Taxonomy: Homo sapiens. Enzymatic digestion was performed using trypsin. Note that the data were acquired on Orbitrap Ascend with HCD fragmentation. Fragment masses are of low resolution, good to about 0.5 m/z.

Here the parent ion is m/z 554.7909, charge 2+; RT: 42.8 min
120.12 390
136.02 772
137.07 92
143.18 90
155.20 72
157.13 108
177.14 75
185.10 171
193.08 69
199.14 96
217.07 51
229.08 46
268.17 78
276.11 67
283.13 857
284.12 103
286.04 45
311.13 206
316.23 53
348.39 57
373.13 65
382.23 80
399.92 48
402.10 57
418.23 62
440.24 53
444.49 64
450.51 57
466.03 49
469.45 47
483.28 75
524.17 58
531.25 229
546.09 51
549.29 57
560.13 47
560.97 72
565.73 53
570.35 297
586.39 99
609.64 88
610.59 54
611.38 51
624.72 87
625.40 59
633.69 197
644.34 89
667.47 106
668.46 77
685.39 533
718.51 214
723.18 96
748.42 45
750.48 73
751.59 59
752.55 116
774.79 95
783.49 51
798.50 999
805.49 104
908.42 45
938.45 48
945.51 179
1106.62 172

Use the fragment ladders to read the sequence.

Precursor: m/z 554.7909; charge: 2+; neutral mass: 1107.567 Da.

Series: y; read from: C-terminus; start: water plus a proton (19.018):
y ion 155.20: +136.18 = an unread stretch
y ion 268.17: +112.97 = L/I
y ion 382.23: +114.06 = N
y ion 483.28: +101.05 = T
y ion 570.35: +87.07 = S
y ion 685.39: +115.04 = D
y ion 798.50: +113.11 = L/I
y ion 945.51: +147.01 = F
Spacing between the final y ion and MH+: 163.06 = Y

So far the sequence reads YFLDSTNL[136.18 Da], with masses in place of the unread parts. L = Leu or Ile.

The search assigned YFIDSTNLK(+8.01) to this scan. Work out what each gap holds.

136.18 Da is K(+8.01), whose residues add up to 136.109.
Peptide mass: 1107.569 Da (calculated).

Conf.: confident, 99%
Fragment annotation:
- immonium F, 120.12
- y1, 155.20
- y2, 268.17
- a2, 283.13
- b2, 311.13
- y3, 382.23
- y7²⁺, 399.92
- y4, 483.28
- y5, 570.35
- y6, 685.39
- y7, 798.50
- y8, 945.51